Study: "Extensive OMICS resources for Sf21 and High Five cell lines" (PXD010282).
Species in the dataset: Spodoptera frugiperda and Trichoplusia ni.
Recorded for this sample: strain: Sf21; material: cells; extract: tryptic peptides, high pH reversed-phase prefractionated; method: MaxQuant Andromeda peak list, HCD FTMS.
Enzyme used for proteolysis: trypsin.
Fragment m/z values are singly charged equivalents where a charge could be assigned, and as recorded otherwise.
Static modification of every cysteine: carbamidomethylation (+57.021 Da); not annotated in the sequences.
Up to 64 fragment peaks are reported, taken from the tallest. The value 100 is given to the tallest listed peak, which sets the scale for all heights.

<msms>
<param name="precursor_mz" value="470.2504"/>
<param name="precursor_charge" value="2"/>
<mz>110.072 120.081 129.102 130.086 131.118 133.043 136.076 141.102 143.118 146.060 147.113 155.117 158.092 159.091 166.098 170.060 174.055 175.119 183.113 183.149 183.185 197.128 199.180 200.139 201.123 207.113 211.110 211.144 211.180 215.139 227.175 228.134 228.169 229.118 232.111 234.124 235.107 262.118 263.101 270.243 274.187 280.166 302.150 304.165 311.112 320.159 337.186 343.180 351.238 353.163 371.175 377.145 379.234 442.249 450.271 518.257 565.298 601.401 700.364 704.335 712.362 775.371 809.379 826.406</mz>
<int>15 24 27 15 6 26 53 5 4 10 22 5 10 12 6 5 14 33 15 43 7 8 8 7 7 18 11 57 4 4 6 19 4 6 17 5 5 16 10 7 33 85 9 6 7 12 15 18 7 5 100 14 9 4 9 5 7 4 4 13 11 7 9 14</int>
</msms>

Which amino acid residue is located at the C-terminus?
It is lysine (K).

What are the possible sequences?
INFDLW(+3.99)K (strong)

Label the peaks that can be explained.
120.081 -> imm(F), 129.102 -> y1-H2O, 130.086 -> y1-NH3, 147.113 -> y1, 159.091 -> imm(W), 200.139 -> a2, 211.110 -> b2-NH3, 228.134 -> b2, 320.159 -> y2-NH3, 337.186 -> y2, 450.271 -> y3, 565.298 -> y4, 712.362 -> y5, 775.371 -> b6-H2O, 809.379 -> y6-NH3, 826.406 -> y6

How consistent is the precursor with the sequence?
Since the calculated m/z is 470.2504, the error works out to +0.1 ppm.

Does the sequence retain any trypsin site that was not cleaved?
None present.

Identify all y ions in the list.
y1, y2, y3, y4, y5 and y6.

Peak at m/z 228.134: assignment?
m/z 228.134 is labelled b2, which refers to the first 2 residues (IN), charge 1+.